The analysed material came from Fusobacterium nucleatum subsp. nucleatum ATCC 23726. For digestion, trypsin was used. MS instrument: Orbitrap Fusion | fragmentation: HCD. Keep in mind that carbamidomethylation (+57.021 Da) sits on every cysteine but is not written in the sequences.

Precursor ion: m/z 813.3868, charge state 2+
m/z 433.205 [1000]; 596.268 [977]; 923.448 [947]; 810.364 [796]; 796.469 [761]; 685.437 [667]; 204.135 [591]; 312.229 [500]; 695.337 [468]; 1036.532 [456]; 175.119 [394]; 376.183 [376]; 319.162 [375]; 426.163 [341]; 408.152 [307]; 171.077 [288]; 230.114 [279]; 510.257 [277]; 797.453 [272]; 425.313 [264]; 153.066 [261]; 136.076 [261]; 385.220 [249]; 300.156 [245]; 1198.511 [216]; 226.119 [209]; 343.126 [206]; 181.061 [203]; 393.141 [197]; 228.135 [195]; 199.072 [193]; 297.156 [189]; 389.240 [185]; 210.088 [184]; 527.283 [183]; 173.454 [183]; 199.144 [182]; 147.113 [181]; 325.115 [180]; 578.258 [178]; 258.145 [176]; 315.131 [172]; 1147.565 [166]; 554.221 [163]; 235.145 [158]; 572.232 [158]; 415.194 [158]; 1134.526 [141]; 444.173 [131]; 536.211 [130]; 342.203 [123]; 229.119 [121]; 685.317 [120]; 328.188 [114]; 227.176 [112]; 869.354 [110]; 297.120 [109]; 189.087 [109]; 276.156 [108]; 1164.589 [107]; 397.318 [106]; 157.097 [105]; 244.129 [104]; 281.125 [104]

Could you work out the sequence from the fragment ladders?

A precursor at m/z 813.3868 with charge 2+ means a neutral mass of 1624.759 Da.

y series, reading in from the C-terminus, initial value water plus a proton (19.018):
y1 147.113: +128.095 = K
y2 204.135: +57.022 = G
y3 319.162: +115.027 = maybe D
y4 376.183: +57.021 = G
y5 433.205: +57.022 = G
y6 596.268: +163.063 = Y
y7 695.337: +99.069 = V
y8 810.364: +115.027 = D
y9 923.448: +113.084 = L/I
y10 1036.532: +113.084 = L/I
y11 1164.589: +128.057 = Q
From the last y ion up to MH+: 461.18 = residues not identified by this step

Reading, N- to C-terminus: <gap 461.18>QLLDVYGG<gap 115.027>GK (unresolved stretches are given as masses). Read L as L or I.

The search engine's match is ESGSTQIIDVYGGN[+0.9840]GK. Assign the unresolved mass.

- ESGST: calculated 461.176, observed 461.18
- N[+0.9840]: calculated 115.027, observed 115.027
Its calculated mass is 1624.758 Da, and the precursor gives 1624.759.

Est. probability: 0.98
Assigned peaks:
136.08	imm. Y
147.11	y1
189.09	a2
199.07	b2-H2O
204.14	y2
227.18	int II
229.12	int ID
230.11	int TQ
319.16	y3
328.19	int IDV
342.20	int IID
343.13	b4-H2O
376.18	y4
393.14	int YGGN[+0.9840]
433.21	y5
444.17	b5-H2O
510.26	y10-NH3^2
572.23	b6-H2O
596.27	y6
685.32	b7-H2O
695.34	y7
810.36	y8
923.45	y9
1036.53	y10
1147.57	y11-NH3
1164.59	y11